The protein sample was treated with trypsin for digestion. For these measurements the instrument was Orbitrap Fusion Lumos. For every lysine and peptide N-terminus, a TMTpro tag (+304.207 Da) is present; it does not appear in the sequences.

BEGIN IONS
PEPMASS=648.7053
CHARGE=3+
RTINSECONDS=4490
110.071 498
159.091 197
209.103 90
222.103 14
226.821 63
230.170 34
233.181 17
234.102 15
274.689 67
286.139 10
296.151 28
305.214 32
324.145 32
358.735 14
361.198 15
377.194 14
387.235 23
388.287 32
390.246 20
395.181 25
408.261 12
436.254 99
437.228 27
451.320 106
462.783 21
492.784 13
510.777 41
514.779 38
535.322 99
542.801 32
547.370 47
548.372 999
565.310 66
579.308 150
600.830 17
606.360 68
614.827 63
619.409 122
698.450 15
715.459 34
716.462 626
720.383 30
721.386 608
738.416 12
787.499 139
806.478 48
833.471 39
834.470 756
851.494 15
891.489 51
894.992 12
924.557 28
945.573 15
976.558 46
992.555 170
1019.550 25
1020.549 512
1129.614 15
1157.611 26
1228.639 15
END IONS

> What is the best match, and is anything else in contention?
MVADLWHAPAPK (near certain)

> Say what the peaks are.
110.071 imm H | 159.091 imm W | 209.103 internal-HA | 274.689 y_2 2+ | 286.139 internal-VAD | 296.151 internal-WH-CO | 305.214 intact tag | 324.145 internal-WH | 358.735 y_4 2+ | 377.194 internal-HAPA | 395.181 internal-WHA | 408.261 a_1 | 436.254 b_1 | 437.228 internal-LWH | 451.320 y_1 | 462.783 y_6 2+ | 535.322 b_2 | 548.372 y_2 | 579.308 b_7 2+ | 606.360 b_3 | 614.827 b_8 2+ | 619.409 y_3 | 698.450 y_4-H2O | 716.462 y_4 | 721.386 b_4 | 787.499 y_5 | 806.478 a_5 | 834.470 b_5 | 924.557 y_6 | 992.555 a_6 | 1020.549 b_6 | 1129.614 a_7 | 1157.611 b_7 | 1228.639 b_8

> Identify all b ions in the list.
b1, b2, b3, b4, b5, b6, b7 and b8.